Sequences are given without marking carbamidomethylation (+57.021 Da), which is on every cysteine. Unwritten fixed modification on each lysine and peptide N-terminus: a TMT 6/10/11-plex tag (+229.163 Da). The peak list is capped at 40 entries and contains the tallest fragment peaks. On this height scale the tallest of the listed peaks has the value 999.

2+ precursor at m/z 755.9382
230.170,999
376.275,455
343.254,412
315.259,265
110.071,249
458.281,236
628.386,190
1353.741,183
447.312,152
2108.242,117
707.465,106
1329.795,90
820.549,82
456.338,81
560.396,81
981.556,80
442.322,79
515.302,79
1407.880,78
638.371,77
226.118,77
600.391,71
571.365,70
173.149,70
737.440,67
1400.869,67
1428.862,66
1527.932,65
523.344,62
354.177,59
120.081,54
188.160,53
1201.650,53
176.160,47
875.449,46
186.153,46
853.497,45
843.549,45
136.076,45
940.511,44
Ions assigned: immonium F (120.08); intact tag (230.17); a1 (315.26); b1 (343.25); y1 (376.28); b2 (442.32); y2 (523.34); b3 (571.37); b6 (875.45); y6 (940.51)
Leading candidate: LVECGSLFK
Confidence: secure
Close rivals: -
Modifications: only the fixed ones | Molecular formula: C63[13C]8H117N13[15N]2O18S | Monoisotopic mass: 1509.8631 Da | Intensity explained: 47% | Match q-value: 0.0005 | Order not fixed by the main ion series: C4-S6

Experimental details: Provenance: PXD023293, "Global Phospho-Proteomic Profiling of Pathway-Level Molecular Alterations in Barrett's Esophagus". Organism of origin: Homo sapiens. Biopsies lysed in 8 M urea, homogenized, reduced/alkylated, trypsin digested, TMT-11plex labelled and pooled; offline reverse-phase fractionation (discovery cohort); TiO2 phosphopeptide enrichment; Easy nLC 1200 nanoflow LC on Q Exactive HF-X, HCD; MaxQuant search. Enzyme: trypsin. Mass spectrometer: Q Exactive HF-X. The software merged each recognised isotope cluster into one peak at charge 1.